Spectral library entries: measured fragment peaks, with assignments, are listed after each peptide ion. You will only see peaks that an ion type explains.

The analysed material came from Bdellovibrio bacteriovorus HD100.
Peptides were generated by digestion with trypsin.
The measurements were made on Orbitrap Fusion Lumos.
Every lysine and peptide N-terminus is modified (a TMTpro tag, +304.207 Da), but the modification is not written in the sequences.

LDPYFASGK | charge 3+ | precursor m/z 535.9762
120.081 87 immonium F
136.076 37 immonium Y
305.215 13 intact tag
390.304 10 a1
418.297 23 b1
451.320 31 y1
508.341 68 y2
533.325 100 b2
595.371 65 y3
630.378 47 b3
666.410 29 y4
765.444 23 a4
793.441 92 b4
Confidence: firm, 99%

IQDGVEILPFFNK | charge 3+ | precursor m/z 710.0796
217.133 23 internal-PF-CO
229.118 6 internal-VE
245.128 17 internal-PF
295.144 6 internal-FF
305.213 8 intact tag
392.197 8 internal-PFF
418.298 20 b1
451.319 22 y1
478.779 14 y5++
546.358 13 b2
547.352 7 y2-H2O
565.361 46 y2
661.381 14 b3
712.430 38 y3
718.404 62 b4
817.470 39 b5
859.497 18 y4
946.513 100 b6
956.549 47 y5
957.550 53 y5 13C
1059.597 16 b7
Confidence: firm, 99%

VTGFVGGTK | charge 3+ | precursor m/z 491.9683
120.080 33 immonium F
267.681 6 y2-H2O++
276.687 4 y2++
296.192 27 y3-H2O++
305.213 8 intact tag
324.703 21 y4-H2O++
376.287 5 a1
404.281 22 b1
451.319 43 y1
487.319 3 b2-H2O
505.329 12 b2
534.356 5 a3
544.340 6 b3-H2O
552.366 11 y2
562.350 90 b3
591.377 6 y3-H2O
609.388 15 y3
648.399 27 y4-H2O
666.409 48 y4
681.423 48 a4
709.418 100 b4
747.466 3 y5-H2O
765.475 2 y5
780.491 3 a5
808.487 7 b5
865.503 3 b6
Confidence: firm, 99%

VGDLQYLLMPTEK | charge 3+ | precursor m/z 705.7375
136.075 46 immonium Y
277.154 3 internal-YL
305.214 3 intact tag
389.734 23 y4++
404.282 8 b1
451.319 25 y1
576.330 45 b3
580.361 19 y2
681.408 22 y3
689.413 23 b4
760.449 5 y4-H2O
778.461 82 y4
789.479 4 a5
817.472 100 b5
909.500 13 y5
952.542 4 a6
980.538 51 b6
1093.619 18 b7
1206.703 5 b8
Confidence: firm, 99%